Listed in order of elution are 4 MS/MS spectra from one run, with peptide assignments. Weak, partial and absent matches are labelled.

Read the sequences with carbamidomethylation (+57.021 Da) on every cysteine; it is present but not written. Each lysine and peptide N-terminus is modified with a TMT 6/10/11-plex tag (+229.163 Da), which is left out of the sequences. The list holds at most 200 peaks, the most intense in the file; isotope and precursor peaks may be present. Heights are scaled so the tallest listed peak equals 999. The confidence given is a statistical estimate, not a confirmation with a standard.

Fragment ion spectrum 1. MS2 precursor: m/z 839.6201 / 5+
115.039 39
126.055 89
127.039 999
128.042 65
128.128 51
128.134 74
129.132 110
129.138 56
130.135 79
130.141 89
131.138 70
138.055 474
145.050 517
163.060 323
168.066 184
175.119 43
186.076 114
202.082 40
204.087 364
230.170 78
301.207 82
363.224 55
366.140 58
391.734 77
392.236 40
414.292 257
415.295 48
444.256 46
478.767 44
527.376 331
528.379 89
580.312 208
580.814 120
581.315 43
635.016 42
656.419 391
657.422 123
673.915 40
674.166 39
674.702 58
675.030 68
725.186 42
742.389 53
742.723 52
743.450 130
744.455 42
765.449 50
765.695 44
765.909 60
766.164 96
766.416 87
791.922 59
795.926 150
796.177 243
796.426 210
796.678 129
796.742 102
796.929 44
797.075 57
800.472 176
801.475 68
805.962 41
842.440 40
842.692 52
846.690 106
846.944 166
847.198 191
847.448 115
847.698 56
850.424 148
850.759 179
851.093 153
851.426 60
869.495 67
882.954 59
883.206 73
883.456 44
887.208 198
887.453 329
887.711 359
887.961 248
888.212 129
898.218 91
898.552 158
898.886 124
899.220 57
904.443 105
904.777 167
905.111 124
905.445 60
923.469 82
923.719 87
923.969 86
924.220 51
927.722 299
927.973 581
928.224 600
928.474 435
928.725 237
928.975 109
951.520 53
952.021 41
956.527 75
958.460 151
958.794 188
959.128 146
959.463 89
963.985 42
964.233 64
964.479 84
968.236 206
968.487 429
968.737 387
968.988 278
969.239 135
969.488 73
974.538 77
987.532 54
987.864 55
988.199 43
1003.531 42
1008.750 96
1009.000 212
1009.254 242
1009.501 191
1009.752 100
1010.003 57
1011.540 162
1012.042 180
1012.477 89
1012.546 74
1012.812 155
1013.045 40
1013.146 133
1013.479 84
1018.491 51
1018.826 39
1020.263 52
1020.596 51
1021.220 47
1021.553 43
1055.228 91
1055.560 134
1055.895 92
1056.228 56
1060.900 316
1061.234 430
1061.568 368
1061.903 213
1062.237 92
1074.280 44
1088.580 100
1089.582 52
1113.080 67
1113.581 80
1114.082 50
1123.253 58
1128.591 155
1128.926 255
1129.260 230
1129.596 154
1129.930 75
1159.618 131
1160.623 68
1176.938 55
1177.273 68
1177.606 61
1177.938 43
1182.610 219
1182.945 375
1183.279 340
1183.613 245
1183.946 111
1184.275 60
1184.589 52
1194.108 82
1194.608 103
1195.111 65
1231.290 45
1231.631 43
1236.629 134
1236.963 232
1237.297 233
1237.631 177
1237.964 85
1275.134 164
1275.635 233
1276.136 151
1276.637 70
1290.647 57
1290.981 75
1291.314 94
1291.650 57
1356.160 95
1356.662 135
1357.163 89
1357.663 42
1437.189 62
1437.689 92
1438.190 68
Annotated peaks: 175.119: y1+ | 301.207: b1+ | 414.292: b2+ | 527.376: b3+ | 656.419: b4+ | 743.450: b5+ | 800.472: b6+ | 974.538: b8+ | 1088.580: b9+ | 1159.618: b10+ | 869.495: b7-H2O+ | 956.527: b8-H2O+ | 138.055: HexNAc fragment oxonium | 168.066: HexNAc-2H2O oxonium | 186.076: HexNAc-H2O oxonium | 204.087: HexNAc oxonium | 366.140: HexHexNAc oxonium | 795.926: Y1++++ | 846.690: Y2++++ | 887.208: Y3++++ | 927.722: Y4++++ | 968.236: Y5++++ | 1060.900: Y1+++ | 1128.591: Y2+++ | 1182.610: Y3+++ | 1236.629: Y4+++ | 1290.647: Y5+++ | 230.170: tag ion | 128.128: tag reporter | 128.134: tag reporter | 129.132: tag reporter | 129.138: tag reporter | 130.135: tag reporter | 130.141: tag reporter | 131.138: tag reporter | 415.295: b2+ isotope | 528.379: b3+ isotope | 657.422: b4+ isotope | 744.455: b5+ isotope | 796.177: Y1++++ isotope | 796.426: Y1++++ 2nd isotope | 796.678: Y1++++ 3rd isotope | 801.475: b6+ isotope | 846.944: Y2++++ isotope | 847.198: Y2++++ 2nd isotope | 847.448: Y2++++ 3rd isotope | 887.453: Y3++++ isotope | 887.711: Y3++++ 2nd isotope | 887.961: Y3++++ 3rd isotope | 927.973: Y4++++ isotope | 928.224: Y4++++ 2nd isotope | 928.474: Y4++++ 3rd isotope | 968.487: Y5++++ isotope | 968.737: Y5++++ 2nd isotope | 968.988: Y5++++ 3rd isotope | 1061.234: Y1+++ isotope | 1061.568: Y1+++ 2nd isotope | 1061.903: Y1+++ 3rd isotope | 1089.582: b9+ isotope | 1128.926: Y2+++ isotope | 1129.260: Y2+++ 2nd isotope | 1129.596: Y2+++ 3rd isotope | 1160.623: b10+ isotope | 1182.945: Y3+++ isotope | 1183.279: Y3+++ 2nd isotope | 1183.613: Y3+++ 3rd isotope | 1236.963: Y4+++ isotope | 1237.297: Y4+++ 2nd isotope | 1237.631: Y4+++ 3rd isotope | 1290.981: Y5+++ isotope | 1291.314: Y5+++ 2nd isotope | 1291.650: Y5+++ 3rd isotope
First choice: AILESGSSNAPWAVKHPEEARNR carrying about 1216 Da of N-glycan of unsettled composition
Posterior probability: 90%
Not ruled out: nothing close

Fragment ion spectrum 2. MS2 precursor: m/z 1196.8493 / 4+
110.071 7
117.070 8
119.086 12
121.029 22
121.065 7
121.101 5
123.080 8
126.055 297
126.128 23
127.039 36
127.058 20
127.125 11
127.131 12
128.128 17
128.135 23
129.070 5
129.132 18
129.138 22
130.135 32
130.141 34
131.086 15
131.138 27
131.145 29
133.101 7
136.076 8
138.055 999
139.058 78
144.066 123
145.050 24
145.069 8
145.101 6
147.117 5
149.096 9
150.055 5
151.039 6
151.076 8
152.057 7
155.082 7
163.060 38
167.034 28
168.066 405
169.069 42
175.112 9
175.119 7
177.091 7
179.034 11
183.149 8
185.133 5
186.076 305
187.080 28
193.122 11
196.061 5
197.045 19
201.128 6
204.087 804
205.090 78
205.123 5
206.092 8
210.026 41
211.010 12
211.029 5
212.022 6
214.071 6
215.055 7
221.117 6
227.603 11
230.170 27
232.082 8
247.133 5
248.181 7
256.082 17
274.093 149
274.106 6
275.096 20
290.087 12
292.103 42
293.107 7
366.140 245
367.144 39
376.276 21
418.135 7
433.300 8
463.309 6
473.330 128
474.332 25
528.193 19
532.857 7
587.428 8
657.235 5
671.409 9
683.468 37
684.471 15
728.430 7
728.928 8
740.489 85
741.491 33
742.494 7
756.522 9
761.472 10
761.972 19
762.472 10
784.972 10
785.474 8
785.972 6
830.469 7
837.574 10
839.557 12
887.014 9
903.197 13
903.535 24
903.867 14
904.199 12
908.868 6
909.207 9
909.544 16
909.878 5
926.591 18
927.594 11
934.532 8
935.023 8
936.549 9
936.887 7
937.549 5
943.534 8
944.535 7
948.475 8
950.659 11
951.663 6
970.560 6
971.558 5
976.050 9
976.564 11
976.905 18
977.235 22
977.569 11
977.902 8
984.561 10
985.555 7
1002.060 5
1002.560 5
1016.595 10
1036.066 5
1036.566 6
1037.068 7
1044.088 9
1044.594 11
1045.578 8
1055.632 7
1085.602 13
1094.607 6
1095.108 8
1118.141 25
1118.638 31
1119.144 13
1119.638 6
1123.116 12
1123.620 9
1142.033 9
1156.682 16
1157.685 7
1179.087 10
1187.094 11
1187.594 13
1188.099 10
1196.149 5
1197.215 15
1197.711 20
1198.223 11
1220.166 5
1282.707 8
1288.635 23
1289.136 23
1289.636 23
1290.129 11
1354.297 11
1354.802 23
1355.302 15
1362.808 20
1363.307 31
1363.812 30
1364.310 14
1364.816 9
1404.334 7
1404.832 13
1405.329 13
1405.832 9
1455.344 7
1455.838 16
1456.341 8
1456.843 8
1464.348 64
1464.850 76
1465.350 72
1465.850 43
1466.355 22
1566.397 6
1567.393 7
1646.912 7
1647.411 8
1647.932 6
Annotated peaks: 376.276: y1+ | 473.330: y2+ | 683.468: y4+ | 740.489: y5+ | 839.557: y6+ | 926.591: y7+ | 1156.682: y9+ | 837.574: b3+ | 950.659: b4+ | 984.561: b13-NH3++ | 1118.141: b16-NH3++ | 138.055: HexNAc fragment oxonium | 144.066: HexNAc fragment oxonium | 168.066: HexNAc-2H2O oxonium | 186.076: HexNAc-H2O oxonium | 204.087: HexNAc oxonium | 274.093: NeuAc-H2O oxonium | 292.103: NeuAc oxonium | 366.140: HexHexNAc oxonium | 528.193: Hex2HexNAc oxonium | 1362.808: Y0++ | 1464.348: Y1++ | 155.082: GP internal | 230.170: tag ion | 126.128: tag reporter | 127.125: tag reporter | 127.131: tag reporter | 128.128: tag reporter | 128.135: tag reporter | 129.132: tag reporter | 129.138: tag reporter | 130.135: tag reporter | 130.141: tag reporter | 131.138: tag reporter | 131.145: tag reporter | 139.058: HexNAc fragment oxonium isotope | 145.069: HexNAc fragment oxonium isotope | 169.069: HexNAc-2H2O oxonium isotope | 187.080: HexNAc-H2O oxonium isotope | 205.090: HexNAc oxonium isotope | 206.092: HexNAc oxonium 2nd isotope | 275.096: NeuAc-H2O oxonium isotope | 293.107: NeuAc oxonium isotope | 367.144: HexHexNAc oxonium isotope | 474.332: y2+ isotope | 684.471: y4+ isotope | 741.491: y5+ isotope | 742.494: y5+ 2nd isotope | 927.594: y7+ isotope | 951.663: b4+ isotope | 1118.638: b16-NH3++ isotope | 1119.144: b16-NH3++ 2nd isotope | 1119.638: b16-NH3++ 3rd isotope | 1157.685: y9+ isotope | 1363.307: Y0++ isotope | 1363.812: Y0++ 2nd isotope | 1364.310: Y0++ 3rd isotope | 1464.850: Y1++ isotope | 1465.350: Y1++ 2nd isotope | 1465.850: Y1++ 3rd isotope
First choice: KLHINYNNLTESVGPLPK with an N-glycan of about 2060 Da, composition not settled
Posterior probability: 90%
Not ruled out: nothing close

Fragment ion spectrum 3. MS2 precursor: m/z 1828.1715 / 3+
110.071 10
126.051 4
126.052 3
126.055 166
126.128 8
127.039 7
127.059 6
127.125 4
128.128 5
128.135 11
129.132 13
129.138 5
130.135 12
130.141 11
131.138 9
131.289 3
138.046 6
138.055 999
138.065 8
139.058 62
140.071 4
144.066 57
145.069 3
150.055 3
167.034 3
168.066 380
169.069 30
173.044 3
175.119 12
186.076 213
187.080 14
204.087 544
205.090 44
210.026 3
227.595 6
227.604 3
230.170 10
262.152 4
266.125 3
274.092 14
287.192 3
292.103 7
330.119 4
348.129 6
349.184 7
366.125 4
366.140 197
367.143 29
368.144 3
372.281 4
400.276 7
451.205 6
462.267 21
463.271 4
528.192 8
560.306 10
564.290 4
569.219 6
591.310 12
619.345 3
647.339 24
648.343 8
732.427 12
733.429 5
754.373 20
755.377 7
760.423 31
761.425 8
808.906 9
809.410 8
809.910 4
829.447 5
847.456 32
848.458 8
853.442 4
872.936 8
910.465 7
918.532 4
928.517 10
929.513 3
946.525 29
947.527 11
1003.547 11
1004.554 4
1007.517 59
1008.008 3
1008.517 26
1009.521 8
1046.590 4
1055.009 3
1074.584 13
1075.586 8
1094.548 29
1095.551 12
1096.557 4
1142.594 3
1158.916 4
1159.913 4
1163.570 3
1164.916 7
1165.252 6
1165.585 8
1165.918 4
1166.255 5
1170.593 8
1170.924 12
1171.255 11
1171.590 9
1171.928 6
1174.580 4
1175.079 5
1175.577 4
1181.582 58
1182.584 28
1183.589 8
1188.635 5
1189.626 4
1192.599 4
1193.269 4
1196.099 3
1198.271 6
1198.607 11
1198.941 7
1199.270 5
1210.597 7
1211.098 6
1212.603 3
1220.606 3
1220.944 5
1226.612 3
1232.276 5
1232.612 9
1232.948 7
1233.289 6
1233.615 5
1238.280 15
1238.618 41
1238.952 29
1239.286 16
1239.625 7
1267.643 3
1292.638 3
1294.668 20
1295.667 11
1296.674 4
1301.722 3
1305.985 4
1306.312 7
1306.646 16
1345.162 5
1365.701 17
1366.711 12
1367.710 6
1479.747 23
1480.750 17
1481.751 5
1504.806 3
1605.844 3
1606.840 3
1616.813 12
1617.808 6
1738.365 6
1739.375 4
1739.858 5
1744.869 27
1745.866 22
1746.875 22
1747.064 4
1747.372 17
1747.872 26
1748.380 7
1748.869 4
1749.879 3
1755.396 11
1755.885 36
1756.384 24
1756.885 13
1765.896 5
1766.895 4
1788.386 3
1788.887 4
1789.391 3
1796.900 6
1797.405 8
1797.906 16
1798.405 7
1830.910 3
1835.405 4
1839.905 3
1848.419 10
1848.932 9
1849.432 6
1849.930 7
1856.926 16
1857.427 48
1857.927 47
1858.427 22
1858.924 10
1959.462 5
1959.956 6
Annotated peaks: 175.119: y1+ | 462.267: y4+ | 591.310: y5+ | 754.373: y6+ | 1007.517: y9+ | 1094.548: y10+ | 1181.582: y11+ | 1294.668: y12+ | 1365.701: y13+ | 1479.747: y14+ | 1616.813: y15+ | 1744.869: y17+ | 560.306: b3+ | 647.339: b4+ | 760.423: b5+ | 847.456: b6+ | 946.525: b7+ | 1003.547: b8+ | 1074.584: b9+ | 619.345: a4+ | 732.427: a5+ | 918.532: a7+ | 1046.590: a9+ | 138.055: HexNAc fragment oxonium | 144.066: HexNAc fragment oxonium | 168.066: HexNAc-2H2O oxonium | 186.076: HexNAc-H2O oxonium | 204.087: HexNAc oxonium | 366.140: HexHexNAc oxonium | 1238.280: Y1+++ | 1755.396: Y0++ | 1856.926: Y1++ | 266.125: GAH internal | 110.071: imm(H) | 230.170: tag ion | 126.128: tag reporter | 127.125: tag reporter | 128.128: tag reporter | 128.135: tag reporter | 129.132: tag reporter | 129.138: tag reporter | 130.135: tag reporter | 130.141: tag reporter | 131.138: tag reporter | 139.058: HexNAc fragment oxonium isotope | 145.069: HexNAc fragment oxonium isotope | 169.069: HexNAc-2H2O oxonium isotope | 187.080: HexNAc-H2O oxonium isotope | 205.090: HexNAc oxonium isotope | 367.143: HexHexNAc oxonium isotope | 368.144: HexHexNAc oxonium 2nd isotope | 463.271: y4+ isotope | 648.343: b4+ isotope | 733.429: a5+ isotope | 755.377: y6+ isotope | 761.425: b5+ isotope | 848.458: b6+ isotope | 947.527: b7+ isotope | 1004.554: b8+ isotope | 1008.517: y9+ isotope | 1009.521: y9+ 2nd isotope | 1075.586: b9+ isotope | 1095.551: y10+ isotope | 1096.557: y10+ 2nd isotope | 1182.584: y11+ isotope | 1183.589: y11+ 2nd isotope | 1238.618: Y1+++ isotope | 1238.952: Y1+++ 2nd isotope | 1239.286: Y1+++ 3rd isotope | 1295.667: y12+ isotope | 1296.674: y12+ 2nd isotope | 1366.711: y13+ isotope | 1367.710: y13+ 2nd isotope | 1480.750: y14+ isotope | 1481.751: y14+ 2nd isotope | 1617.808: y15+ isotope | 1745.866: y17+ isotope | 1746.875: y17+ 2nd isotope | 1747.872: y17+ 3rd isotope | 1755.885: Y0++ isotope | 1756.384: Y0++ 2nd isotope | 1756.885: Y0++ 3rd isotope | 1857.427: Y1++ isotope | 1857.927: Y1++ 2nd isotope | 1858.427: Y1++ 3rd isotope
First choice: GLCSISVGANLTTFDGAHNAISSPGVYELSSR with an N-glycan of about 1972 Da, composition not settled, taking the precursor as the M+1 isotope peak
Posterior probability: 90%
Not ruled out: nothing close

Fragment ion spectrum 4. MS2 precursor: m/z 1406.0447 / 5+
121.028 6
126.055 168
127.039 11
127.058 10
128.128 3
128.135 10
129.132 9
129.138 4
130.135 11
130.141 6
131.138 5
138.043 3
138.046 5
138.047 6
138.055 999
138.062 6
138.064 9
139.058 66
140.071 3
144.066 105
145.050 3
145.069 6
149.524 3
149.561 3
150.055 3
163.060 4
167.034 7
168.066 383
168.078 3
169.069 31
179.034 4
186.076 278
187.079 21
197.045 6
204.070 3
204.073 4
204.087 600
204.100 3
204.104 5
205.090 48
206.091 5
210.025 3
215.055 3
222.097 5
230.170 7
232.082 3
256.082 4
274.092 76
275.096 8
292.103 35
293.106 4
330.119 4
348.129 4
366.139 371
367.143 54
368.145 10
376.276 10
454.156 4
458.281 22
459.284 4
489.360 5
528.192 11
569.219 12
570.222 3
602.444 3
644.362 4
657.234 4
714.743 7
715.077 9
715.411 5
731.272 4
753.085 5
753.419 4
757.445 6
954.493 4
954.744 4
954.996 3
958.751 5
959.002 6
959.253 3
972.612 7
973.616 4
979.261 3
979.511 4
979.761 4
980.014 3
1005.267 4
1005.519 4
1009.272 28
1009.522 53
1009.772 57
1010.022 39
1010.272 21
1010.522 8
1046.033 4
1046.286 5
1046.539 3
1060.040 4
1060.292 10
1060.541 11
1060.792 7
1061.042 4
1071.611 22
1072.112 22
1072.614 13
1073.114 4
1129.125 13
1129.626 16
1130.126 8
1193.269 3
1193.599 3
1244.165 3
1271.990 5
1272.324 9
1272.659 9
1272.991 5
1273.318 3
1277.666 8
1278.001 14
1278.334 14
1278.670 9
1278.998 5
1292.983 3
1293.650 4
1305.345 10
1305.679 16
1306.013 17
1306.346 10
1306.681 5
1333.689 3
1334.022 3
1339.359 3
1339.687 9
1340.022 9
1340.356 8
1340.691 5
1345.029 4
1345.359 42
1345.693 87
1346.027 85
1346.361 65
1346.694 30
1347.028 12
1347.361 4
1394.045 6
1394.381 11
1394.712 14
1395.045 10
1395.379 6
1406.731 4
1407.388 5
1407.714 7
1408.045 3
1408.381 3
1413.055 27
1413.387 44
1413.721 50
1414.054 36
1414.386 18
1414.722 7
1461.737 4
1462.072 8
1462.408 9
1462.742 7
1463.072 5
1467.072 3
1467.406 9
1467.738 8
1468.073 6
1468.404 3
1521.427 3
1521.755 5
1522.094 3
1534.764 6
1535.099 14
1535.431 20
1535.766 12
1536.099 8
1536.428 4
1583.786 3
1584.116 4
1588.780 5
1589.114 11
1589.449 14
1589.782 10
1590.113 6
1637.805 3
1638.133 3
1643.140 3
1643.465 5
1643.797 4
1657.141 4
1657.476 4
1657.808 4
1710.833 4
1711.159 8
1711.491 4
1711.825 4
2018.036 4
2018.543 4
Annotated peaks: nothing assigned
First choice: unknown

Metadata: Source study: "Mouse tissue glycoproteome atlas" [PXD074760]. Sample origin: Mus musculus. Recorded for this sample: strain: C57BL/6N; material: small intestine; extract: glycopeptide enriched (ZIC-HILIC); sex: 5 male and 5 female mice plus pooled reference in one TMT set. The protease here was trypsin. MS/MS on Orbitrap Exploris 240, fragmentation by HCD.